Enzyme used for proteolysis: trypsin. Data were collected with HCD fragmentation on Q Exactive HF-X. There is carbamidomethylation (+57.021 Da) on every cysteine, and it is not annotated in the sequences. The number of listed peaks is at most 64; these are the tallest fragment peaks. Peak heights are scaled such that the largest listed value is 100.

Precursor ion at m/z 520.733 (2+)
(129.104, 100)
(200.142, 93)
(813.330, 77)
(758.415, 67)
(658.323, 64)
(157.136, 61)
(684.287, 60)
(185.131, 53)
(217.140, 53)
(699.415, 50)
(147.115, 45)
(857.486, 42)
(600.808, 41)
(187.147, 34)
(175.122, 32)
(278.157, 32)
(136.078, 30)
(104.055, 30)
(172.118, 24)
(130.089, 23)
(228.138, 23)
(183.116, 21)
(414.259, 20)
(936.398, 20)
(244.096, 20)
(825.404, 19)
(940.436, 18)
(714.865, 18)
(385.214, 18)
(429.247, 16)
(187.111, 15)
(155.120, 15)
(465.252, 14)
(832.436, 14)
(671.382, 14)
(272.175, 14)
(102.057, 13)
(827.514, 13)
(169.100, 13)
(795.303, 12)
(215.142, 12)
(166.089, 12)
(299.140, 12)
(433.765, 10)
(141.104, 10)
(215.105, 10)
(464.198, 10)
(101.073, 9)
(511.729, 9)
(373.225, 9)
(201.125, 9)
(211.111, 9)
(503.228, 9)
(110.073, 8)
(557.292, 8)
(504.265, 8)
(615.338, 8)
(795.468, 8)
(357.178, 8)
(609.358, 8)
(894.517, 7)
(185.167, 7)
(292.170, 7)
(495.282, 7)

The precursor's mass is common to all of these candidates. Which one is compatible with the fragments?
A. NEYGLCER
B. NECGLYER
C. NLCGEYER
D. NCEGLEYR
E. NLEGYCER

E. b and y ions matched to peaks: 3 for A, 2 for B, 3 for C, 1 for D and 6 for E.

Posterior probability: 95%
Explained peaks: 200.142: a2 | 813.330: y6 | 684.287: y5 | 175.122: y1 | 136.078: Y immonium | 228.138: b2 | 102.057: E immonium | 464.198: y3 | 511.729: precursor-H2O²⁺ | 211.111: b2-NH3 | 357.178: b3